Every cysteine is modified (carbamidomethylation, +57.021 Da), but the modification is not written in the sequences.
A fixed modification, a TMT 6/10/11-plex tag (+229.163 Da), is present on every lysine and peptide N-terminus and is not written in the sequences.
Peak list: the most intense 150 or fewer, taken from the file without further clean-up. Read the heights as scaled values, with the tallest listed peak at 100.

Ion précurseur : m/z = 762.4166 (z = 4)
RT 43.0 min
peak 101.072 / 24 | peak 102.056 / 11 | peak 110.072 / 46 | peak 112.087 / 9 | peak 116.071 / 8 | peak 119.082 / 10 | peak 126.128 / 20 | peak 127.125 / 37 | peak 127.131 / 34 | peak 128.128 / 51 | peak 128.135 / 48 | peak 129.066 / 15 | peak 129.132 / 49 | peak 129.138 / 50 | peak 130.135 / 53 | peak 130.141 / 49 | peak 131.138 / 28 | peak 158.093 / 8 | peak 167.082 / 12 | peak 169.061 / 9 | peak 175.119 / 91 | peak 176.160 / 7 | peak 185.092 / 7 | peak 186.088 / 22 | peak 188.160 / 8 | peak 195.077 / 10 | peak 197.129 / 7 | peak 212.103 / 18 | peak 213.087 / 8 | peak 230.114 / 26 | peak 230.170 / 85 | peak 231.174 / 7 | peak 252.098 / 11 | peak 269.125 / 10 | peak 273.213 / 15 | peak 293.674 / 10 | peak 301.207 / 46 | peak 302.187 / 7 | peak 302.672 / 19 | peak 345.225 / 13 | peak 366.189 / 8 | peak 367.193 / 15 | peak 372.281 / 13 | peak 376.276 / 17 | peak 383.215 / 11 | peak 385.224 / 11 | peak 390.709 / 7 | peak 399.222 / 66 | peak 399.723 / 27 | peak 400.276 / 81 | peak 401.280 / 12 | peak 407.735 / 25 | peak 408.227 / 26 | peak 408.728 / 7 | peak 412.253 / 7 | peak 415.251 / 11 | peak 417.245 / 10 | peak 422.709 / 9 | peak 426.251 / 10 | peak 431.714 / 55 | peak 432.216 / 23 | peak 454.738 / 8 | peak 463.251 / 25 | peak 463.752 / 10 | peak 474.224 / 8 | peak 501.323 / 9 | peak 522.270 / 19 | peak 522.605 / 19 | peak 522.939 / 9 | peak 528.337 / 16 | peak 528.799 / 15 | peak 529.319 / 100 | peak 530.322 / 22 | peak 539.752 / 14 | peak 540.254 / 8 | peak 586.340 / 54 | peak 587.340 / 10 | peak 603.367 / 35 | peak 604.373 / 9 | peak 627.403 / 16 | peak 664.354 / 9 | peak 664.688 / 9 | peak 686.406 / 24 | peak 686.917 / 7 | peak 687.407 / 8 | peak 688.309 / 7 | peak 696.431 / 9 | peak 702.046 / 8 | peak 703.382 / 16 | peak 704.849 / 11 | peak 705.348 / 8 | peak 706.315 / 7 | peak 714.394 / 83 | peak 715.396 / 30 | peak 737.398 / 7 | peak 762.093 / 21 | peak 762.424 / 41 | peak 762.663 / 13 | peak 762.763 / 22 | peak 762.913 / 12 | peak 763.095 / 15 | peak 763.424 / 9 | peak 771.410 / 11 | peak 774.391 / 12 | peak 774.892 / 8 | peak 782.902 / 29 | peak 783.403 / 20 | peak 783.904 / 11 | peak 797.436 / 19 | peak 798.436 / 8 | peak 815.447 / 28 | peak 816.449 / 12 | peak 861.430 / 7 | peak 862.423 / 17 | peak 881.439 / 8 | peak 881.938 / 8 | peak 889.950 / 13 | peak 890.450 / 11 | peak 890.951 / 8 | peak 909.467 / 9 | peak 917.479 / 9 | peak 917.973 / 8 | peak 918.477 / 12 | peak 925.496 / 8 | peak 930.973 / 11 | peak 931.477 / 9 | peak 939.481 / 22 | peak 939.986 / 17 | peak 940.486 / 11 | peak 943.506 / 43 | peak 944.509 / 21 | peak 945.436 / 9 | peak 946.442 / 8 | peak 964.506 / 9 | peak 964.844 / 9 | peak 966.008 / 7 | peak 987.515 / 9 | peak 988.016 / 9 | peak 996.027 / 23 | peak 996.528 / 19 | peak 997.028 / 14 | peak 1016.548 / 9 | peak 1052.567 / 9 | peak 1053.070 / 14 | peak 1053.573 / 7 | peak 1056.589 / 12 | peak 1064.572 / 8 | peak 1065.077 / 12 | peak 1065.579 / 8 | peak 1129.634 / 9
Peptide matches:
1. AVEGQTQLLVVDKETDEELCRR (near certain, 99%)
Modified residues: only the fixed ones
Calculated monoisotopic mass: 3045.6170 Da
Error: +6.6 ppm
Intensity explained: 68%
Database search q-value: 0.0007
Labelled peaks:
529.319  b3
175.119  y1
230.170  whole tag
714.394  b5
400.276  b2
431.714  y6^2+
586.340  b4
130.135  reporter ion
128.128  reporter ion
129.138  reporter ion
129.132  reporter ion
130.141  reporter ion
128.135  reporter ion
301.207  b1
943.506  b7
127.125  reporter ion
127.131  reporter ion
715.396  b5 iso1
782.902  y10^2+
815.447  b6
131.138  reporter ion
230.114  internal-QT
101.072  Q immonium
686.406  a5
432.216  y6^2+ iso1
996.027  y14^2+
186.088  internal-GQ
530.322  b3 iso1
939.481  y13^2+
944.509  b7 iso1
783.403  y10^2+ iso1
126.128  reporter ion
302.672  y4^2+
797.436  b6-H2O
996.528  y14^2+ iso1
522.270  y10^3+
522.605  y10^3+ iso1
212.103  internal-QT-H2O
862.423  y6
939.986  y13^2+ iso1
703.382  internal-DKET
367.193  y5^2+
273.213  a1
1053.070  y15^2+ iso1
539.752  y8^2+
997.028  y14^2+ iso2
889.950  y12^2+
372.281  a2
774.391  y10-NH3^2+
1056.589  b8
816.449  b6 iso1
401.280  b2 iso1
890.450  y12^2+ iso1
930.973  y13-NH3^2+
940.486  y13^2+ iso2
783.904  y10^2+ iso2
102.056  E immonium
587.340  b4 iso1
664.354  y14^3+
112.087  R-NH3 immonium
522.939  y10^3+ iso2
988.016  y14-NH3^2+ iso1
931.477  y13-NH3^2+ iso1
1052.567  y15^2+
987.515  y14-NH3^2+
664.688  y14^3+ iso1
422.709  y6-H2O^2+
501.323  a3
925.496  b7-H2O
890.951  y12^2+ iso2
881.439  y12-NH3^2+
158.093  y1-NH3
540.254  y8^2+ iso1
474.224  y3-NH3
798.436  b6-H2O iso1
687.407  a5 iso1
774.892  y10-NH3^2+ iso1
881.938  y12-NH3^2+ iso1
702.046  y15^3+
1053.573  y15^2+ iso2
231.174  whole tag iso1

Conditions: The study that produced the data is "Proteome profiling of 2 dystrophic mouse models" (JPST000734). Organism of origin: Mus musculus. The sample: strain: C57BL/6 background; material: tibialis anterior muscle; health: mixed: healthy and Duchenne muscular dystrophy models; time: 16 weeks of age; multiplexed genotypes: wild type, mdx, mdx52 (3 mice each); fraction: IEF fraction 43. The proteins were cleaved with trypsin. Fragment spectra were generated by HCD and measured on Q Exactive.